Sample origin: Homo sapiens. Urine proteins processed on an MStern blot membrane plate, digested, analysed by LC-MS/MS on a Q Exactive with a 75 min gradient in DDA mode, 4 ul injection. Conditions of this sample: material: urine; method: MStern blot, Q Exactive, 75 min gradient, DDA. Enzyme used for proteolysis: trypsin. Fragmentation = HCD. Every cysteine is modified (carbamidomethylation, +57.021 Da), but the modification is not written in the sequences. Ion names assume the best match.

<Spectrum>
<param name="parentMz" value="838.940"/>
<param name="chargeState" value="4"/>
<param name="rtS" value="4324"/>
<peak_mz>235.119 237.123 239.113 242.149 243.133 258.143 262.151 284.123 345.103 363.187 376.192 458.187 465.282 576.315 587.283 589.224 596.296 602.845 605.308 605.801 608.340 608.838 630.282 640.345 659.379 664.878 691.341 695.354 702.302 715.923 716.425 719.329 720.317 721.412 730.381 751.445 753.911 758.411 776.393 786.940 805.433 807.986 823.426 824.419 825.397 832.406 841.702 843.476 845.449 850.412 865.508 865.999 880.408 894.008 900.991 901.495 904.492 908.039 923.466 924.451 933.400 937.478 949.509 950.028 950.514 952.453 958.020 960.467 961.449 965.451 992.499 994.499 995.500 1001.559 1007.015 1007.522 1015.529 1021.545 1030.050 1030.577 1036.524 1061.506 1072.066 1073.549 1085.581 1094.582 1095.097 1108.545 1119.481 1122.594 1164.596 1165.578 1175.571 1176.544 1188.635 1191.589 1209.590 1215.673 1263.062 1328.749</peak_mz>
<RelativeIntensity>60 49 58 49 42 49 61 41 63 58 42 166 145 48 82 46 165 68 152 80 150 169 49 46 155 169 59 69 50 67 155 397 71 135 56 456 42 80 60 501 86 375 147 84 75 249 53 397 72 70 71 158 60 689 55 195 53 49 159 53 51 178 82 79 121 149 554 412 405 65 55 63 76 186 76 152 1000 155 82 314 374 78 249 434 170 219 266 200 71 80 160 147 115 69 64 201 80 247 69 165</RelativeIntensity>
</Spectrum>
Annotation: 262.151 (y2) | 602.845 (y10^2) | 659.379 (y11^2) | 715.923 (y12^2) | 751.445 (y13^2) | 807.986 (y14^2) | 865.508 (y15^2) | 894.008 (y16^2) | 1001.559 (y18^2) | 1030.050 (y19^2) | 1094.582 (y20^2) | 1215.673 (y22^2) | 576.315 (b5) | 923.466 (b8) | 1165.578 (b10) | 1021.545 (y19-NH3^2) | 1085.581 (y20-H2O^2) | 695.354 (int(PHPSYL)) | 719.329 (int(PSYLQ(deam)E))
Call: DIIPHPSYLQ(deam)EGSQGDIALLQLSRPITFSR (tentative); alternatively DIIPHPSYLQEGSQGDIALLQLSRPITFSR at M+1 (doubtful)
Neutral mass: 3351.731 Da